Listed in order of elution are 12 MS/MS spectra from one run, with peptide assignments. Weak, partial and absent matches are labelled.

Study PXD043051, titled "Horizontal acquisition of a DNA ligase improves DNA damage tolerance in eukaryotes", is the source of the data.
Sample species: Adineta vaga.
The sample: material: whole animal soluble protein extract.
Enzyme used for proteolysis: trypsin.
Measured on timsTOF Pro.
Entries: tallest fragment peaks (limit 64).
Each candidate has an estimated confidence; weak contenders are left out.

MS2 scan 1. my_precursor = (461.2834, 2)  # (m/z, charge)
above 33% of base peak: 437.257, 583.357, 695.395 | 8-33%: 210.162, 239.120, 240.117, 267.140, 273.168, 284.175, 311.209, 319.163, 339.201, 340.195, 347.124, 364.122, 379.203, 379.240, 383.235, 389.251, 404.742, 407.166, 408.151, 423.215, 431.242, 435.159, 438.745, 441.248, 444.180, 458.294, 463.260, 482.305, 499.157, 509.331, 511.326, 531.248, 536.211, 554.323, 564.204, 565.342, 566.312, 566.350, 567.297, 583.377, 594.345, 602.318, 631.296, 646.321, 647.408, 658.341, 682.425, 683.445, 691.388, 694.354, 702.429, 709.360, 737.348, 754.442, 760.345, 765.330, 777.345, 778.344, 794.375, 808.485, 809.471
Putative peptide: [Glu->pyro-Glu]-EKVTVVHK [65%]
Measured neutral mass: 920.552 Da
Peak labels:
- y2-NH3, 267.140
- y2, 284.175
- a3, 311.209
- b3, 339.201
- y3, 383.235
- y4, 482.305
- y5-H2O, 565.342
- y5, 583.357
- y6, 682.425

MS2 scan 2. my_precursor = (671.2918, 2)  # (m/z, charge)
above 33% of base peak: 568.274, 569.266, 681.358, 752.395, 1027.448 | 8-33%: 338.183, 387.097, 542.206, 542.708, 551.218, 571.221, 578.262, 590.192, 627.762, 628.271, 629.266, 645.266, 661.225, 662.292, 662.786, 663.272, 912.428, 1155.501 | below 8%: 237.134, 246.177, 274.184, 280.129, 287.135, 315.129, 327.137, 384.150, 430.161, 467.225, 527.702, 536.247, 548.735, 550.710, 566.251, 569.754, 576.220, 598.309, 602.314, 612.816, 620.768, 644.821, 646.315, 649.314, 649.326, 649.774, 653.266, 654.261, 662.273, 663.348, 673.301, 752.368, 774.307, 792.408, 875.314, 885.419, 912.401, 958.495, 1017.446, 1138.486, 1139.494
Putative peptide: no confident match
Measured neutral mass: 1340.569 Da

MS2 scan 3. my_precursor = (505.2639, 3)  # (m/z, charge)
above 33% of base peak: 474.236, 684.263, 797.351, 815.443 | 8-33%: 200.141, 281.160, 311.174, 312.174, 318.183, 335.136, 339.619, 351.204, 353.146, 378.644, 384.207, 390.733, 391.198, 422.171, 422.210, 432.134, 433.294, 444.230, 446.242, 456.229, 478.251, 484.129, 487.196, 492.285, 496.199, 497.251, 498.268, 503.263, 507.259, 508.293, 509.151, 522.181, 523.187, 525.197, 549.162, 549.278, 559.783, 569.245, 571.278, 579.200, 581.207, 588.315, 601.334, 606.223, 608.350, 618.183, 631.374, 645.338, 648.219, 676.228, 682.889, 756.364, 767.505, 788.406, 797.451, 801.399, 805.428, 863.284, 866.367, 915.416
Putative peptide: QLS[Dehydrated]YPQGIFVHDK [80%]
Measured neutral mass: 1512.770 Da
Peak labels:
- b3, 311.174
- int GIF, 318.183
- a4, 446.242
- b4-H2O, 456.229
- b4, 474.236
- y4, 498.268
- y5, 645.338
- b7, 756.364
- y7, 815.443

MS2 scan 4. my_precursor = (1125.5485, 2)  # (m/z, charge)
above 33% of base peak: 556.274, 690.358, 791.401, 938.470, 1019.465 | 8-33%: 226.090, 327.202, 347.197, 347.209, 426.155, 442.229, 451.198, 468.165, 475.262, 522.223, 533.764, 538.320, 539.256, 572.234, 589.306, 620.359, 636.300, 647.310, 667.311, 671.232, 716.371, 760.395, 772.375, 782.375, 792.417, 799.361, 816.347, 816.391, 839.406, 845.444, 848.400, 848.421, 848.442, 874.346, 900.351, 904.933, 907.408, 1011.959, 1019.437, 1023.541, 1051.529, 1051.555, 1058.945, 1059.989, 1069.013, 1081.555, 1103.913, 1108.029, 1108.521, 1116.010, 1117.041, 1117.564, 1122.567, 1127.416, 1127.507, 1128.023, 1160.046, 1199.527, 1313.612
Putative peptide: not identified
Measured neutral mass: 2249.082 Da

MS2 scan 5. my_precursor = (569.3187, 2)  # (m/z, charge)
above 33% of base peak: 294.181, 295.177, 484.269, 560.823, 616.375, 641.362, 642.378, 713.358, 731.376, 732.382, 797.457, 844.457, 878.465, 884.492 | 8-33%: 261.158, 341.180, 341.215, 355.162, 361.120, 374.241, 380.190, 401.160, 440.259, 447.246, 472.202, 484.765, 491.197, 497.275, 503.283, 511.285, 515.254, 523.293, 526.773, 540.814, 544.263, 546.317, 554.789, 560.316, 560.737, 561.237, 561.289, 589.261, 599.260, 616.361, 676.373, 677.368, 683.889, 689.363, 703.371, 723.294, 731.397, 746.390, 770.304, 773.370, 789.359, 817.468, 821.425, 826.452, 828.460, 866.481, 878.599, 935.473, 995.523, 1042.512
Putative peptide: GLT[Dehydrated]SGVAYLFK [85%]
Elemental formula: C55H84N12O14; Cleavages seen: 7 of 10; Measured neutral mass: 1136.623 Da; Order taken from the database: G5-V6, A7-Y8, F10-K11
Peak labels:
- y2, 294.181
- b4, 341.180
- b5-H2O, 380.190
- y9++, 484.269
- b6, 497.275
- y10++, 540.814
- parent-H2O++, 560.316
- y5, 641.362
- b8-H2O, 713.358
- b8, 731.376
- y7, 797.457
- b9-H2O, 826.452
- b9, 844.457
- y8-H2O, 866.481
- y8, 884.492

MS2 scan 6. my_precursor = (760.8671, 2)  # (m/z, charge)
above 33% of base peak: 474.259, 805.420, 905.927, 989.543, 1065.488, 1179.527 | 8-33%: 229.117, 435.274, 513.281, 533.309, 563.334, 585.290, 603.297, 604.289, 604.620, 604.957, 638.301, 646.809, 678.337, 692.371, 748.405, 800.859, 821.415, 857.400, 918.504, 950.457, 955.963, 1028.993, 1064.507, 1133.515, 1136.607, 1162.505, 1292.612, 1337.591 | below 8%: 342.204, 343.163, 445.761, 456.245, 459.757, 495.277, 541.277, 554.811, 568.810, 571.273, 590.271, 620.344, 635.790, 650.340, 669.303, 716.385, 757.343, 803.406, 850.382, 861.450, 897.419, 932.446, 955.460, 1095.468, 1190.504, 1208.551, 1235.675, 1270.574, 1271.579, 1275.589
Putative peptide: no peptide assigned
Measured neutral mass: 1519.720 Da

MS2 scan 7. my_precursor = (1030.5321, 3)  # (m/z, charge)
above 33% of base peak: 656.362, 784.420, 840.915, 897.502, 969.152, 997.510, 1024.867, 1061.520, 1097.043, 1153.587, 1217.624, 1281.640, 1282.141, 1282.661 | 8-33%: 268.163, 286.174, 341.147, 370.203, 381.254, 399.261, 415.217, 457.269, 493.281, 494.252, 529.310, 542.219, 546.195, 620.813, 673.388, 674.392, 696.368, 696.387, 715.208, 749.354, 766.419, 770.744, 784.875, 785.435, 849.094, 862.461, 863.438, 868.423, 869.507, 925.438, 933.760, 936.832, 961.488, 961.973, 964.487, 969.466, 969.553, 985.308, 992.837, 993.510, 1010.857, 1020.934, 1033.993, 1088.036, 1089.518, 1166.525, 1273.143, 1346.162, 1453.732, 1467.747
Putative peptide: IATLEQQLAEAQLIAEDSDRKYD[Methyl]EVAR [5%] or IATLEQQLAEAQLIAED[Methyl]SDRKYDEVAR [5%] or IATLEQQLAEAQLIAEDSD[Methyl]RKYDEVAR [5%] or IATLEQQLAEAQLIAEDSDRKYDE[Methyl]VAR [5%]
The peaks do not settle the modification site.
Measured neutral mass: 3088.574 Da
Peak labels for the first candidate:
- b3-H2O, 268.163
- b3, 286.174
- b4-H2O, 381.254
- b4, 399.261
- int ATLE, 415.217
- b6, 656.362
- y6-NH3, 749.354
- b7-H2O, 766.419
- b7, 784.420
- y14++, 840.915
- a8, 869.507
- b8, 897.502
- y16++, 961.488
- y25+++, 969.152
- y26+++, 992.837
- parent-NH3+++, 1024.867
- y18++, 1061.520
- y19-H2O++, 1088.036
- y19++, 1097.043
- y20++, 1153.587
- y21++, 1217.624
- y22-NH3++, 1273.143
- y22++, 1281.640
- y22++ 13C, 1282.141
- y23++, 1346.162

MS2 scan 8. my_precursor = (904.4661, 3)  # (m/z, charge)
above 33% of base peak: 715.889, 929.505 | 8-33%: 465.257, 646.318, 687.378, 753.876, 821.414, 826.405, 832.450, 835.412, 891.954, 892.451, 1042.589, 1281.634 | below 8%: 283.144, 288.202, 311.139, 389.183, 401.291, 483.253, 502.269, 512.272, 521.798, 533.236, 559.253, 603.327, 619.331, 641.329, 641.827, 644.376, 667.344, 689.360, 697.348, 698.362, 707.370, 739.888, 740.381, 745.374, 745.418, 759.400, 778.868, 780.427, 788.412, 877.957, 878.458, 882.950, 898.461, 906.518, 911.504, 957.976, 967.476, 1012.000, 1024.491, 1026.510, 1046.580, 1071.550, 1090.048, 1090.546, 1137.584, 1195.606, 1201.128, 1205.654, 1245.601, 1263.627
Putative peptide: unassigned
Measured neutral mass: 2710.376 Da

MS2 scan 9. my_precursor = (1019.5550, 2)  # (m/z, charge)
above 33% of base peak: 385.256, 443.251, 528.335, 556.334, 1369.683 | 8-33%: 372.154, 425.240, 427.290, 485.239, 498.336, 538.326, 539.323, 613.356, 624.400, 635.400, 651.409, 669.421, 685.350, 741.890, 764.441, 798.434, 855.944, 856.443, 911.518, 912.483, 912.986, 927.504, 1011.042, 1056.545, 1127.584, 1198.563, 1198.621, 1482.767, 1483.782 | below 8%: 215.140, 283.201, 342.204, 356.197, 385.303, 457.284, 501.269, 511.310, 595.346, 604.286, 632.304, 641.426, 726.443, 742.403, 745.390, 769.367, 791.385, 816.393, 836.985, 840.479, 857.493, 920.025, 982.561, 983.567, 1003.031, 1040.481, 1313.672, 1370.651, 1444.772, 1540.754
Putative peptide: no reliable match
Measured neutral mass: 2037.095 Da

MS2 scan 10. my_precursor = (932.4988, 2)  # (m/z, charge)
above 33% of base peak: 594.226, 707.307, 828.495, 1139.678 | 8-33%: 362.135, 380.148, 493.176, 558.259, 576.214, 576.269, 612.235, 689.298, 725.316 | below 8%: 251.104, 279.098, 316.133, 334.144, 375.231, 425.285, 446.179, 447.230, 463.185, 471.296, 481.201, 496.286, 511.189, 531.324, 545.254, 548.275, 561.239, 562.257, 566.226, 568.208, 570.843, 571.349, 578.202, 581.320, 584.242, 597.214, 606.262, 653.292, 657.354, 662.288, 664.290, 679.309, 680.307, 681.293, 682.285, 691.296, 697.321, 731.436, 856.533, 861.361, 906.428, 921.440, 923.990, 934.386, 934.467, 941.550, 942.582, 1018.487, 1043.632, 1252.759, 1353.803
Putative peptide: DYTMTIPTLPALGSLTR[Methyl] [80%]
Measured neutral mass: 1862.983 Da
Peak labels:
- a2, 251.104
- b2, 279.098
- int TMT-H2O, 316.133
- int TMT, 334.144
- b3-H2O, 362.135
- b3, 380.148
- int TMTI, 447.230
- y9++, 471.296
- b4-H2O, 493.176
- b4, 511.189
- a5, 584.242
- b5-H2O, 594.226
- b5, 612.235
- a6, 697.321
- b6-H2O, 707.307
- b6, 725.316
- y7, 731.436
- y8, 828.495
- parent-NH3++, 923.990
- b9-H2O, 1018.487
- y11, 1139.678
- y12, 1252.759
- y13, 1353.803

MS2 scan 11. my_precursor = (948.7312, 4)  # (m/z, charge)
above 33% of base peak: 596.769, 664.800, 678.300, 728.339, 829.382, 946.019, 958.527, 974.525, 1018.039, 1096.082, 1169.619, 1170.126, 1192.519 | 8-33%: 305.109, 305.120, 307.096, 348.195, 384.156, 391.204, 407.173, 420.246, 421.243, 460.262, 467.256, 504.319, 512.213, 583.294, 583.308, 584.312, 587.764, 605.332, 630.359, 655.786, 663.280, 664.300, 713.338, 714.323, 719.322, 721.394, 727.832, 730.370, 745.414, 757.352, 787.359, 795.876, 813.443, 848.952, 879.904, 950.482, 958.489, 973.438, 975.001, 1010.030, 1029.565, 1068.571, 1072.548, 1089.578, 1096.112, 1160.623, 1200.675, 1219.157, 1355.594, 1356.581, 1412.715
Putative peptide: VADAEREAQYGYVFGVSGPVVIANHMAGSAINELVR via the M+2 peak [60%] or VADAEREAQ[Deamidated]YGYVFGVSGPVVIANHMAGSAINELVR via the M+1 peak [30%]
The 1 Da shift has two readings: isotope or deamidation.
Measured neutral mass: 3790.896 Da (M+2 peak)
Peak labels for the first candidate:
- int YGY, 384.156
- int QYGY, 512.213
- y5, 630.359
- y18++, 946.019
- y9, 958.527
- y19++, 974.525
- y20++, 1018.039
- y10, 1029.565
- y22++, 1096.082
- y11, 1160.623
- y23++, 1169.619
- y23++ 13C, 1170.126
- y24++, 1219.157

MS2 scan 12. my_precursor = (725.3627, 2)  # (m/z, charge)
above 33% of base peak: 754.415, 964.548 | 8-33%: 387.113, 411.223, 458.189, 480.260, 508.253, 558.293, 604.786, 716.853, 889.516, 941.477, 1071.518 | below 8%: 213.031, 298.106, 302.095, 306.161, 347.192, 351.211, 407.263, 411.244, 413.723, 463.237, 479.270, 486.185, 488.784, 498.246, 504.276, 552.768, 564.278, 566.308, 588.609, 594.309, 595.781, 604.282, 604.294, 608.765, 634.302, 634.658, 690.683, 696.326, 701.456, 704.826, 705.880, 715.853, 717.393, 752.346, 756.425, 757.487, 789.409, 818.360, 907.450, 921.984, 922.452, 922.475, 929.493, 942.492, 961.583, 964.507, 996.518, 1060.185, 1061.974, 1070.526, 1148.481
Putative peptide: C[Pyro-carbamidomethyl]WGVPIPVFYTK [40%]
Measured neutral mass: 1448.711 Da
Peak labels:
- a2, 302.095
- b3, 387.113
- int VPIP, 407.263
- y3, 411.223
- a4, 458.189
- b4, 486.185
- y4, 558.293
- b6, 696.326
- parent-NH3++, 716.853
- int PIPVFY, 717.393
- y6, 754.415
- y8, 964.548